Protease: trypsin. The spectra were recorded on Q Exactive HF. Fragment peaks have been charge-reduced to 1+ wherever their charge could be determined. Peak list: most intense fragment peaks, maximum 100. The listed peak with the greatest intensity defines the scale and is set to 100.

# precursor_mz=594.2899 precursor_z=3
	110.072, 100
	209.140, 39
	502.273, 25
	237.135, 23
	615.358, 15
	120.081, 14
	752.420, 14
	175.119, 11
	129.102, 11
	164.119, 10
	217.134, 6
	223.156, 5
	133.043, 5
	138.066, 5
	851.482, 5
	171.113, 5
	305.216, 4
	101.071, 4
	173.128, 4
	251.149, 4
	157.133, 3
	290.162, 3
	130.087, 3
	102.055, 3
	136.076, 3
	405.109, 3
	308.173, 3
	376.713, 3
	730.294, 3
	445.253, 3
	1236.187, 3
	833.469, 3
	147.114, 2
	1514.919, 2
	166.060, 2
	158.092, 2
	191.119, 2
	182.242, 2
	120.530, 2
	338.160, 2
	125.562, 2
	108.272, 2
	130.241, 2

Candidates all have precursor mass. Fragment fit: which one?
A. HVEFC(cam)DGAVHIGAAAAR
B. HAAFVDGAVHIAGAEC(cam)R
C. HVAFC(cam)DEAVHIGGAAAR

C

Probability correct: 99%
Annotated peaks: y1 at 175.119, y5 at 445.253, y6 at 502.273, y7 at 615.358, y8 at 752.420, y8²⁺ at 376.713, y9 at 851.482, b2 at 237.135, b3 at 308.173, b6 at 730.294, y1-NH3 at 158.092, b3-H2O at 290.162, a2 at 209.140, VA internal at 171.113, HI-CO internal at 223.156, HI internal at 251.149, C(cam)DE internal at 405.109, Imm-E at 102.055, Imm-H at 110.072, Imm-F at 120.081, Imm-C(cam) at 133.043